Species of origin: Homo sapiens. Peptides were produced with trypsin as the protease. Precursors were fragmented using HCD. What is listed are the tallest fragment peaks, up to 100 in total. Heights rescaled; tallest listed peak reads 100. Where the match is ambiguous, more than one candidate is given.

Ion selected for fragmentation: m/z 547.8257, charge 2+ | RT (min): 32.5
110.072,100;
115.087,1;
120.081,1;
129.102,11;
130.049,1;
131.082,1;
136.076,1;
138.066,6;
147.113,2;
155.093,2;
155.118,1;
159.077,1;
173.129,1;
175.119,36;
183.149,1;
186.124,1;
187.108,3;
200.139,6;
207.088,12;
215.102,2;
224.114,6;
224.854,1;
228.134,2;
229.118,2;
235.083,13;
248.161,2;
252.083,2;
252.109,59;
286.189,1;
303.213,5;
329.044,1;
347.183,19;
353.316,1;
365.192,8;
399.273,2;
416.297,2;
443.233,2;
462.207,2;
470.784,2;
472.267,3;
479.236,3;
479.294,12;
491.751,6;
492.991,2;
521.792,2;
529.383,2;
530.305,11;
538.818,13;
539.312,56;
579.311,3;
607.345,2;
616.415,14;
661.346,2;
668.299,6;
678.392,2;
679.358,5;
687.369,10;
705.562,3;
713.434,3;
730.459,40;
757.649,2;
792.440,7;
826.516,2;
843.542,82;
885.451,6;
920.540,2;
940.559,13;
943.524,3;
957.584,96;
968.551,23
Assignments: y1 (175.119), y2 (303.213), y3 (416.297), y4 (529.383), y5 (616.415), y6 (730.459), y7 (843.542), y8 (957.584), y8(2+) (479.294), b2 (252.109), b3 (365.192), b4 (479.236), b6 (679.358), b7 (792.440), b8 (920.540), y2-NH3 (286.189), y3-NH3 (399.273), y6-NH3 (713.434), y7-NH3 (826.516), y8-NH3 (940.559), y8-NH3(2+) (470.784), b2-NH3 (235.083), b3-H2O (347.183), b4-NH3 (462.207), b6-H2O (661.346), a2 (224.114), parent-H2O(2+) (538.818), parent-NH3(2+) (539.312), int(NL-CO) (200.139), int(NL) (228.134), Imm-H (110.072)
Best match: HNLNSLIKR [firm, 99%]
Mods: none; Chemical formula: C47H83N17O13; Precursor mass error: +1.1 ppm; Share of listed intensity explained: 81%; Backbone bonds with an ion: 8 of 8; Protein match: HLA class II histocompatibility antigen, DQ alpha 1 chain (HLA-DQA1, P01909); Protein's organism: Homo sapiens; Neutral mass: 1093.637 Da; Residues the ladder does not order: none